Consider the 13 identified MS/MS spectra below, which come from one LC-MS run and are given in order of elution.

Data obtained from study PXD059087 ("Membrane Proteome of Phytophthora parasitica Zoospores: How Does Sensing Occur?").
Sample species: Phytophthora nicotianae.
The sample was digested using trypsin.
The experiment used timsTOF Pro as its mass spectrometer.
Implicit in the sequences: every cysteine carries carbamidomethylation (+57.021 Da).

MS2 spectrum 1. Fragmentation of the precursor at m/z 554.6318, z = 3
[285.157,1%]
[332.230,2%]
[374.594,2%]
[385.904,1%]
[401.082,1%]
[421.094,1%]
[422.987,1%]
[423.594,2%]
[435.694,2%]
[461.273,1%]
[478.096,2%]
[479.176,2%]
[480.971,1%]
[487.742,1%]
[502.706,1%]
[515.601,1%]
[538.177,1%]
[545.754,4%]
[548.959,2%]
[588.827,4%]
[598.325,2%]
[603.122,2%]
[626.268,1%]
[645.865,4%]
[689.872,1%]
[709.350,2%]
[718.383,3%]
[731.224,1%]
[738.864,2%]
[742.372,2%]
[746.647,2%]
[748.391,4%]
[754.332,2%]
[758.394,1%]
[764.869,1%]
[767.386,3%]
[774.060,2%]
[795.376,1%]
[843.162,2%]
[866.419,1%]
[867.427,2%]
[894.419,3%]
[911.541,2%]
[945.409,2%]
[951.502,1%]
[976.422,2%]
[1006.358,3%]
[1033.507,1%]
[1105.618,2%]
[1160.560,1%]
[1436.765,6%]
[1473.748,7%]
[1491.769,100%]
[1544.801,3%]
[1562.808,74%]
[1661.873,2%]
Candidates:
- VAGGSNAGHTIVHEGKK (99%)
Fragment matches:
ion	m/z
b4	285.157
y3	332.230
y4	461.273
parent-NH3^3+	548.959
y11^2+	588.827
y5	598.325
b16^2+	758.394
y8	911.541
y10	1105.618
y15-H2O	1473.748
y15	1491.769
y16-H2O	1544.801
y16	1562.808
parent	1661.873

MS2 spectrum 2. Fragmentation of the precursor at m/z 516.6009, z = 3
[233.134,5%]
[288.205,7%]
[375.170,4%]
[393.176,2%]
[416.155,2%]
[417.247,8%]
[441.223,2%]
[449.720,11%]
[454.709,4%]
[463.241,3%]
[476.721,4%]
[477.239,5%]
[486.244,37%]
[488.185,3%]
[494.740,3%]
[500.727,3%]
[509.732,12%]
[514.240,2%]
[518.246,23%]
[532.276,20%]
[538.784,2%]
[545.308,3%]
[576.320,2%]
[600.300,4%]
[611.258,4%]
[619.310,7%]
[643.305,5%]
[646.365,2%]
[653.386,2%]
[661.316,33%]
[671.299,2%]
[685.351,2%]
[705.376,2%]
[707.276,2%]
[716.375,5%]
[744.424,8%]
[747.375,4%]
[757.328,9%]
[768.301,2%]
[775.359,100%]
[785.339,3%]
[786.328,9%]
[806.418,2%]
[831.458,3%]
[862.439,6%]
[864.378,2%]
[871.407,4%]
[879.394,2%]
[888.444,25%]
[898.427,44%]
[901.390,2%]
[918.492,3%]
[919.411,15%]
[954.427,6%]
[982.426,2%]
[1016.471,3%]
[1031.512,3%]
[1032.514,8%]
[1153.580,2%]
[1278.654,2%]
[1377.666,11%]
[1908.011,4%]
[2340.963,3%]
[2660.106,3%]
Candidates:
- AVTEANVGTEICKR (90%)
Fragment matches:
ion	m/z
y3	463.241
y9^2+	538.784
y4	576.320
b7	685.351
y5	705.376
y6	806.418
y12	1377.666

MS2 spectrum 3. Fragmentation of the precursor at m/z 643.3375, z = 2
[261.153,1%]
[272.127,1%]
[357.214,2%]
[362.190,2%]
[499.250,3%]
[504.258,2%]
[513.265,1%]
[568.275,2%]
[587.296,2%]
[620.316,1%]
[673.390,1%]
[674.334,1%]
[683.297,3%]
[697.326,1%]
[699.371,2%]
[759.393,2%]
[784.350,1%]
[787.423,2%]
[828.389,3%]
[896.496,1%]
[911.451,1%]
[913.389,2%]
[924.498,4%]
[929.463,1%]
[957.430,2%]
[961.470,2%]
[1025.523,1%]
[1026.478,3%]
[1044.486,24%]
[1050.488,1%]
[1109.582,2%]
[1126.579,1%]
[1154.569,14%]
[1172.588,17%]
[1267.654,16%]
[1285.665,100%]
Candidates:
- IKDTESLHTEL (99%)
Fragment matches:
ion	m/z
b3	357.214
y3	362.190
y4	499.250
b9-H2O^2+	504.258
b9^2+	513.265
b5	587.296
b6	674.334
y6	699.371
b7	787.423
y8-H2O	911.451
y8	929.463
b9	1025.523
y9-H2O	1026.478
y9	1044.486
a10	1126.579
b10	1154.569
y10	1172.588
parent	1285.665

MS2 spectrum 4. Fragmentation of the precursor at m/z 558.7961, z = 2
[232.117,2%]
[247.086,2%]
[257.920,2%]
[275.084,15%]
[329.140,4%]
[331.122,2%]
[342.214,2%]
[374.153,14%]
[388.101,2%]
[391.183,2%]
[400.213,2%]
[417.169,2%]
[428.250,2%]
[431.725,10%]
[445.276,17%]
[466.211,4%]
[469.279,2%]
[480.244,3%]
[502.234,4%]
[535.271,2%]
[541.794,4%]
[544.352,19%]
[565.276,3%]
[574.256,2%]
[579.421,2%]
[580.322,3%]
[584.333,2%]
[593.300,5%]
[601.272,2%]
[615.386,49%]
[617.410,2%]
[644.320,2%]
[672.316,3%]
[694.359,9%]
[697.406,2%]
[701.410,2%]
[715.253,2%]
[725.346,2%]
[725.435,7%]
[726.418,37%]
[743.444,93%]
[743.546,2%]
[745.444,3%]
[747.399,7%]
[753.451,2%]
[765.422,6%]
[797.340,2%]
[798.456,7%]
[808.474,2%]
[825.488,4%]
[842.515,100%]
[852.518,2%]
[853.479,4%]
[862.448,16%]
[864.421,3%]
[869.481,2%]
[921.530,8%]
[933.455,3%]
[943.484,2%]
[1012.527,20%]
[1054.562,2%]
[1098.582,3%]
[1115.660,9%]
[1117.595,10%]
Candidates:
- NCVQAVANLK (99%)
Fragment matches:
ion	m/z
a2	247.086
b2	275.084
b3	374.153
y4-NH3	428.250
y4	445.276
y5	544.352
y6	615.386
a6	644.320
b6	672.316
b7-H2O	725.346
y7-NH3	726.418
y7	743.444
y8-NH3	825.488
y8	842.515

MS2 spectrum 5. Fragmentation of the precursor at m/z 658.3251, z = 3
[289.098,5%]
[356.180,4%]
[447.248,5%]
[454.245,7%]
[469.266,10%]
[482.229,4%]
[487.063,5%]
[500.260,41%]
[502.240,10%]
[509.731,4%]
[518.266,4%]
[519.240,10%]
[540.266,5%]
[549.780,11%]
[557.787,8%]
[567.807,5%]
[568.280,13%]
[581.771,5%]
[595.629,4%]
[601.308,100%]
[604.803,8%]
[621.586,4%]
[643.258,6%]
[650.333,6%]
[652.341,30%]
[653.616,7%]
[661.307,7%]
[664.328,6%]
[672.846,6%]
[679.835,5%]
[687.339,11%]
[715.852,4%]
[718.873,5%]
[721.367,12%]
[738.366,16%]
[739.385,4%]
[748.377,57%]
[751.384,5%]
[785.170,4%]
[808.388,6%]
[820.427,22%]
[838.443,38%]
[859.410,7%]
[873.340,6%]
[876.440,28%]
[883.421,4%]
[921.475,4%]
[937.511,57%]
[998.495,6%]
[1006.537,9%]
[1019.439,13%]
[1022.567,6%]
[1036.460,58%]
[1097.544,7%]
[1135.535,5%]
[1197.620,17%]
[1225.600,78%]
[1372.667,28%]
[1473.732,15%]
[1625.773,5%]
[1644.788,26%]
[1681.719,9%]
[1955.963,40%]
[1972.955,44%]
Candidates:
- TAATHGLSVVCQFTGNPGR (99%)
Fragment matches:
ion	m/z
internal CQ	289.098
a5	454.245
b10^2+	469.266
b5	482.229
y5	500.260
y9-H2O^2+	509.731
b11-H2O^2+	540.266
y10^2+	568.280
y6	601.308
b7	652.341
y12^2+	661.307
b8-H2O	721.367
b8	739.385
y7	748.377
b9-H2O	820.427
b9	838.443
y8-NH3	859.410
y8	876.440
b10	937.511
y9-NH3	1019.439
y9	1036.460
b11	1097.544
y10	1135.535
b12	1225.600
b13	1372.667
b14	1473.732
b16	1644.788

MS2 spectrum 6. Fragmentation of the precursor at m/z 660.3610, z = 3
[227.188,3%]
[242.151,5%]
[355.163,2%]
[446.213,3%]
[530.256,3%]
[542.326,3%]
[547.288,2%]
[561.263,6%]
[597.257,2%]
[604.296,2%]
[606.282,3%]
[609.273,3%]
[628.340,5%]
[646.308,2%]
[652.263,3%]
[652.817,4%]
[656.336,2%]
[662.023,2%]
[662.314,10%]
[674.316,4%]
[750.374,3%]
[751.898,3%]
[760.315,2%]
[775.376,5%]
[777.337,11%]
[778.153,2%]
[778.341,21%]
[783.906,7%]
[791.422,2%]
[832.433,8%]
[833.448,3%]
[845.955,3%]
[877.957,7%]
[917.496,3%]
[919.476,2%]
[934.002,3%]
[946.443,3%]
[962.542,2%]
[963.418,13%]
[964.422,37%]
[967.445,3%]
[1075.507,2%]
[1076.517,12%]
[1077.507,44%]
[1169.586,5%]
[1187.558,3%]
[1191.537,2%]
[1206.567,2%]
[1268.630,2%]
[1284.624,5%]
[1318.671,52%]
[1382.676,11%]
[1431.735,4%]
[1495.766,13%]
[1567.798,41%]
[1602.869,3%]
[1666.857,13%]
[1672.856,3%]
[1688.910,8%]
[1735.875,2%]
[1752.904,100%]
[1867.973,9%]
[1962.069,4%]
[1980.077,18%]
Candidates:
- LLSVAINGM(ox)FDKEELKR (90%)
Fragment matches:
ion	m/z
y13-NH3^2+	775.376
y13^2+	783.906
y14^2+	833.448
y7	917.496
y10	1268.630
y11	1382.676
y12	1495.766
y15-CH4SO	1688.910
y15-NH3	1735.875
y15	1752.904

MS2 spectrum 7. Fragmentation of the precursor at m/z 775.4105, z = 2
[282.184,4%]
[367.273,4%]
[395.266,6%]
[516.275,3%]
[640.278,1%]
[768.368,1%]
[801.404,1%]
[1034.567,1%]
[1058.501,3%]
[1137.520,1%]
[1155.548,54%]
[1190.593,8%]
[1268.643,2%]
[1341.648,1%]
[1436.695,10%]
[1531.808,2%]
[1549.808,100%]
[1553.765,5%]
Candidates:
- LPALPPCGIDSPNAK (90%)
Fragment matches:
ion	m/z
b3	282.184
a4	367.273
b4	395.266
y5	516.275
internal PPCGID	640.278
y8	801.404
y10	1058.501
y11-H2O	1137.520
y11	1155.548
y12	1268.643
y14	1436.695
parent	1549.808

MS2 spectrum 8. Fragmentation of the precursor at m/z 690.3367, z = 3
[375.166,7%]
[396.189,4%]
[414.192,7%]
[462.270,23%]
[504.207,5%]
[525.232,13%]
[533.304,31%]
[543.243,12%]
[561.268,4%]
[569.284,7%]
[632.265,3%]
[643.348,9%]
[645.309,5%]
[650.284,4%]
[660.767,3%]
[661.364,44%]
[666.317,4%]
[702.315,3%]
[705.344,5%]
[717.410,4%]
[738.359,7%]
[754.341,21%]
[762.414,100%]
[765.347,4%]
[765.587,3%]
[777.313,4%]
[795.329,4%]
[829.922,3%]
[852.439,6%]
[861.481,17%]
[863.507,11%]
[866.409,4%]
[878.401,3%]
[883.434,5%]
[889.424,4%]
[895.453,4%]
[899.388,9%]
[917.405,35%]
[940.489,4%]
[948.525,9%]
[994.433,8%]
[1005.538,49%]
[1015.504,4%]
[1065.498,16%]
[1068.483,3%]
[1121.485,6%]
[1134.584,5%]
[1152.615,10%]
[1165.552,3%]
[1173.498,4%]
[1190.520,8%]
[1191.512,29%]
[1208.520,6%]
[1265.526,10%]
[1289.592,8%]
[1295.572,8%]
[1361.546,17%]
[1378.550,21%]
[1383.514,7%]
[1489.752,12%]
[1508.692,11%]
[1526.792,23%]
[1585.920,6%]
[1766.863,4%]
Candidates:
- EGVQEPNYFGSVTQASTVR (99%)
Fragment matches:
ion	m/z
internal PNY	375.166
b4-H2O	396.189
y4	462.270
internal EPNY	504.207
b5-H2O	525.232
y5	533.304
b5	543.243
y6-H2O	643.348
y6	661.364
b7	754.341
y7	762.414
y8	861.481
y16-H2O^2+	883.434
b8-H2O	899.388
b8	917.405
y9	948.525
y10	1005.538
b10	1121.485
y11-H2O	1134.584
y11	1152.615
b11-H2O	1190.520
b11-NH3	1191.512
b11	1208.520
b12-H2O	1289.592
y16-NH3	1766.863

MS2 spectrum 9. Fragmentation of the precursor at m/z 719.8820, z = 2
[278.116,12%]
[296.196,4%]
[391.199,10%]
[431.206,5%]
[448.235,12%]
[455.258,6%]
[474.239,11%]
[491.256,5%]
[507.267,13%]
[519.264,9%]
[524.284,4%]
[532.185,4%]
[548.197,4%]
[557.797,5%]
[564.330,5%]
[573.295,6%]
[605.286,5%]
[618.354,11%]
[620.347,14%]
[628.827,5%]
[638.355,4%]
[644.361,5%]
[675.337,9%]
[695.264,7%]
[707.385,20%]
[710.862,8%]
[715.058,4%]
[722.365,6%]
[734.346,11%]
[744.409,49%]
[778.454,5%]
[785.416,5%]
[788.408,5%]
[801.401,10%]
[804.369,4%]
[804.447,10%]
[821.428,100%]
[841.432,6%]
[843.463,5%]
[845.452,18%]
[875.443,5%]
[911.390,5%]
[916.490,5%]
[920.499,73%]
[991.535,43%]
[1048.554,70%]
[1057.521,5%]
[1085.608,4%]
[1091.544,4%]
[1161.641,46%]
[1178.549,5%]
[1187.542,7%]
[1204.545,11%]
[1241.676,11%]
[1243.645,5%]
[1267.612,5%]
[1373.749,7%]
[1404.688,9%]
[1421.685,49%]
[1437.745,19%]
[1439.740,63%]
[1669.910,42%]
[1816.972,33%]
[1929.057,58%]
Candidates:
- YNLGAVNSINFAR (99%)
Fragment matches:
ion	m/z
b2	278.116
b3	391.199
y4	507.267
b5	519.264
y5	620.347
y12^2+	638.355
y6	707.385
b8-H2O	801.401
y7	821.428
y8	920.499
y9	991.535
y10	1048.554
y11	1161.641

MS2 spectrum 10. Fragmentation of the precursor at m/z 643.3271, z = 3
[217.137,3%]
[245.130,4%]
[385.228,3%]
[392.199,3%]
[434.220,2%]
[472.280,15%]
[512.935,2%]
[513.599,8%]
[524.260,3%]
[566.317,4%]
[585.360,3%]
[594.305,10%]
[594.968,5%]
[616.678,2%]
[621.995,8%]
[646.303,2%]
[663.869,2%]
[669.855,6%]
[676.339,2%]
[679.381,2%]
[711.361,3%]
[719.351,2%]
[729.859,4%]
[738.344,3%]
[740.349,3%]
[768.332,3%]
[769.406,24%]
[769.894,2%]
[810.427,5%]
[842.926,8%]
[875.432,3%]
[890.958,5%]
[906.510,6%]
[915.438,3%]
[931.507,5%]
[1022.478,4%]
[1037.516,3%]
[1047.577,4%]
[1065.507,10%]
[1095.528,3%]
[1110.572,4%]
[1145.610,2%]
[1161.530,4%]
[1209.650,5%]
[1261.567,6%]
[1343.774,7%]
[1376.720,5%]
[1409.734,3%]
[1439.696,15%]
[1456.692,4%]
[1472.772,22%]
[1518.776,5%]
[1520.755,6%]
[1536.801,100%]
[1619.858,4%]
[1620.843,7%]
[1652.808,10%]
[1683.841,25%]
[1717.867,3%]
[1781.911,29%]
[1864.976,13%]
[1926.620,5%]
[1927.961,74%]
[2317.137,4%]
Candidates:
- FPFPTEVGM(ox)HPSIPVEK (99%)
Fragment matches:
ion	m/z
a2	217.137
b2	245.130
y7^2+	385.228
b3	392.199
y4	472.280
y14^3+	512.935
y5	585.360
y16^3+	594.305
parent-CH4SO^3+	621.995
y12^2+	669.855
y13-H2O^2+	711.361
b6	719.351
b8	875.432
y16^2+	890.958
y8	906.510
b9	1022.478
b10-CH4SO	1095.528
y10	1110.572
y11	1209.650
y13	1439.696
b13	1456.692
y14-H2O	1518.776
y14	1536.801
y15-CH4SO	1619.858
b15	1652.808
y15	1683.841
b16-CH4SO	1717.867

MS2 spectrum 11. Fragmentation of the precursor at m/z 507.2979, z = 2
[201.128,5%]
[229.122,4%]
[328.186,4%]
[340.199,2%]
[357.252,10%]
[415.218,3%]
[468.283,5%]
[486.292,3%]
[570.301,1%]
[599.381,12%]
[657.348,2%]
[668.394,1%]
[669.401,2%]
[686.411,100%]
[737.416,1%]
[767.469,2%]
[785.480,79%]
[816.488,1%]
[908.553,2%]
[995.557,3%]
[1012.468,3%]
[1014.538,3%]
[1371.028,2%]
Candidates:
- DLVSLEPIK (99%)
Fragment matches:
ion	m/z
b2	229.122
b3	328.186
y3	357.252
b4	415.218
y4-H2O	468.283
y4	486.292
y5	599.381
b6	657.348
y6-H2O	668.394
y6	686.411
y7-H2O	767.469
y7	785.480

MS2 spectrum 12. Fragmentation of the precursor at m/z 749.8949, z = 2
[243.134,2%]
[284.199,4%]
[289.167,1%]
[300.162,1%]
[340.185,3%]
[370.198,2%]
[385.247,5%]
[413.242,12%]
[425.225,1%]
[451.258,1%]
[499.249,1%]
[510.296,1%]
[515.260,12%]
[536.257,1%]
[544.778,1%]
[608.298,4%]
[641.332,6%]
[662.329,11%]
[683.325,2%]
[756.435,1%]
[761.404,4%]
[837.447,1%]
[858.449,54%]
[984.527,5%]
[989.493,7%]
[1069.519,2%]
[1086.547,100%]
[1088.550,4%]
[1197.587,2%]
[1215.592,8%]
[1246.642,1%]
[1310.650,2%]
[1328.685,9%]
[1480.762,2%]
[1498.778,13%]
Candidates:
- AVLEPMPVFPENR (99%)
Fragment matches:
ion	m/z
internal LE	243.134
b3	284.199
y2	289.167
a4	385.247
b4	413.242
internal PMPV	425.225
b5	510.296
y4	515.260
y10^2+	608.298
b6	641.332
y5	662.329
y6	761.404
y7	858.449
b9	984.527
y8	989.493
y9-NH3	1069.519
y9	1086.547
y10-H2O	1197.587
y10	1215.592
y11	1328.685
parent	1498.778

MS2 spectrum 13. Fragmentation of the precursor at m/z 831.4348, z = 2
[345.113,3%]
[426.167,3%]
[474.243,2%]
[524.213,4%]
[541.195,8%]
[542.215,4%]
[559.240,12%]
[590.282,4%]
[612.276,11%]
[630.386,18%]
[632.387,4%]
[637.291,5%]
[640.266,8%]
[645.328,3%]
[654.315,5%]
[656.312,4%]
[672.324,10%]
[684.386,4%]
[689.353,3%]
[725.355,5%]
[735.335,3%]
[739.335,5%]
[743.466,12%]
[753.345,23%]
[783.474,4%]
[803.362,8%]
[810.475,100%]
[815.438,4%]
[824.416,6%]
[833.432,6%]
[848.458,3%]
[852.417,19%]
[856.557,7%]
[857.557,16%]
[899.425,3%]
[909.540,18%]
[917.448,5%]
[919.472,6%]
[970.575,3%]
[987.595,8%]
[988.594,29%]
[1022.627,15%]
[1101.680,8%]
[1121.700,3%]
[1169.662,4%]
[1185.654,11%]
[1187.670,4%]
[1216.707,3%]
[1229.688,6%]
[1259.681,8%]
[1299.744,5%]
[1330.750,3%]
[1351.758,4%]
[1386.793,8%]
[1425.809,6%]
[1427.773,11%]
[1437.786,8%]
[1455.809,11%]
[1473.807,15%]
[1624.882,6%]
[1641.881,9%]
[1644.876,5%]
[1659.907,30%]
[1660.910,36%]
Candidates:
- YFDDVLVPPEGVLAK (90%)
Fragment matches:
ion	m/z
b3	426.167
b4	541.195
b5	640.266
a6	725.355
b6-H2O	735.335
b6	753.345
y8	810.475
a7	824.416
b7	852.417
y9	909.540
y10	1022.627
y11	1121.700
y13	1351.758